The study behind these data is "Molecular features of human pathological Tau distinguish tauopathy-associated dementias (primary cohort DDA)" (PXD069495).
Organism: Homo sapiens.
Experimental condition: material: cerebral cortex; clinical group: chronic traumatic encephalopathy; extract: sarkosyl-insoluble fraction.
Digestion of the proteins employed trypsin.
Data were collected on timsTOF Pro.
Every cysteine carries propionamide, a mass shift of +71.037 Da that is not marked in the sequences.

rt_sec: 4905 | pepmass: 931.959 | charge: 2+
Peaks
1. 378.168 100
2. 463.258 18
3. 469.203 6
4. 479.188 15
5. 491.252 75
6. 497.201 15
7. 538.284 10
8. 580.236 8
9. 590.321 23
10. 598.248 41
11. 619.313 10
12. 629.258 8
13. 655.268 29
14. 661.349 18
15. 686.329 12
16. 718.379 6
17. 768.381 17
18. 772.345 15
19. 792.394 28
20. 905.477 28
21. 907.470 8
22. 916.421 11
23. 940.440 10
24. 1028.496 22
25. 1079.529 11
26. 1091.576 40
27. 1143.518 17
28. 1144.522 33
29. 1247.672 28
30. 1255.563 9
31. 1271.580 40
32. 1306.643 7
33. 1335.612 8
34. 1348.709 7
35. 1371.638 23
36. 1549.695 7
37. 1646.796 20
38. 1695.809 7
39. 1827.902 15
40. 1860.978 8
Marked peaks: 661.35 [y6]; 792.39 [y7 +M]; 905.48 [y8 +I]; 1091.58 [y10 +SV]; 1247.67 [y12 +GV]; 1348.71 [y13 +T]; 772.35 [b8]; 497.20 [b5-18]; 598.25 [b6-18]; 655.27 [b7-18]; 940.44 [b10-18]
Possible sequences: {"[Gln->pyro-Glu]-QNSTTTGVSVIMNTALDK": "fairly high, 90%"}
Modifications: cyclisation to pyroglutamate on the N-terminus | Monoisotopic mass: 1861.9091 Da | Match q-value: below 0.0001 | Protein: Serine/threonine-protein kinase DCLK2 (DCLK2, Q8N568) | Residues: 680-697 | Order taken from the database: Q1-T5, G7-V8, S9-V10, N13-K18